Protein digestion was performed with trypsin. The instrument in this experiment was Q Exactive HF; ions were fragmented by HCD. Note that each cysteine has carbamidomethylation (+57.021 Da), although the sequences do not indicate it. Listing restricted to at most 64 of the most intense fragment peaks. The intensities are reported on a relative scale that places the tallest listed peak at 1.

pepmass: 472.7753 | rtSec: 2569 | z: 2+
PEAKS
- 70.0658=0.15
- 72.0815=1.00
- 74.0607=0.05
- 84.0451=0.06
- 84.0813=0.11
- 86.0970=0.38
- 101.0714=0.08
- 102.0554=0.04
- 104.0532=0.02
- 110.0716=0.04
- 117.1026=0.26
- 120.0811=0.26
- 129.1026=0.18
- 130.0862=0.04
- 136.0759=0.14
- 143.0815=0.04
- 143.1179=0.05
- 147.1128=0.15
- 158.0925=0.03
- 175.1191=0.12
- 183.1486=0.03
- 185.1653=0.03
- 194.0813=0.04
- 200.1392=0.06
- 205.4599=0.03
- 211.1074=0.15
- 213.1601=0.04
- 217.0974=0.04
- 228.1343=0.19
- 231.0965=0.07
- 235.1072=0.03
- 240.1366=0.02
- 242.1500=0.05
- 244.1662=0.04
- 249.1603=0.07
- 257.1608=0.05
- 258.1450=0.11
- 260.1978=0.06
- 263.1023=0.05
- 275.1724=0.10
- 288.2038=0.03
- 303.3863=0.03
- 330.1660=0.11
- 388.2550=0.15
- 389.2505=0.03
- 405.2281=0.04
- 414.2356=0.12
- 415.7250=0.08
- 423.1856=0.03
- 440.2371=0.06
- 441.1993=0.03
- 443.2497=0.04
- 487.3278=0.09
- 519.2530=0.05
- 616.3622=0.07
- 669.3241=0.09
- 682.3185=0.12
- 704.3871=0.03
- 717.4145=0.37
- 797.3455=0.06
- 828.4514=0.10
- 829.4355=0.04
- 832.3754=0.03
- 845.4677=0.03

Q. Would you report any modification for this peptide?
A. No, there is none to report.

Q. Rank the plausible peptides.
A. VQTEVLQK
Posterior probability: 0.99

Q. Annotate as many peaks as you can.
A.
- 72.08: V immonium
- 86.10: L/I immonium
- 717.41: y6
- 228.13: b2
- 129.10: y1-H2O
- 211.11: b2-NH3
- 147.11: y1
- 388.26: y3
- 414.24: y7-H2O++
- 330.17: internal TEV
- 84.08: K-NH3 immonium
- 258.15: y2-NH3
- 275.17: y2
- 828.45: y7-NH3
- 487.33: y4
- 101.07: Q immonium
- 231.10: internal TE
- 616.36: y5
- 84.05: E-H2O immonium
- 200.14: a2
- 257.16: y2-H2O
- 74.06: T immonium
- 242.15: internal LQ
- 130.09: y1-NH3
- 102.06: E immonium
- 213.16: internal VL
- 244.17: y4++
- 443.25: internal TEVL
- 185.17: internal VL-CO
- 441.20: b4-NH3
- 845.47: y7

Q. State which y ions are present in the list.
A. y1, y2, y3, y4, y5, y6 and y7.

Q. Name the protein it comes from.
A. Probable rRNA-processing protein EBP2 (EBNA1BP2, Q99848), residues 180 to 187.

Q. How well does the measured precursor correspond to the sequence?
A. That is an error of +2.3 ppm, since the calculated m/z is 472.7742.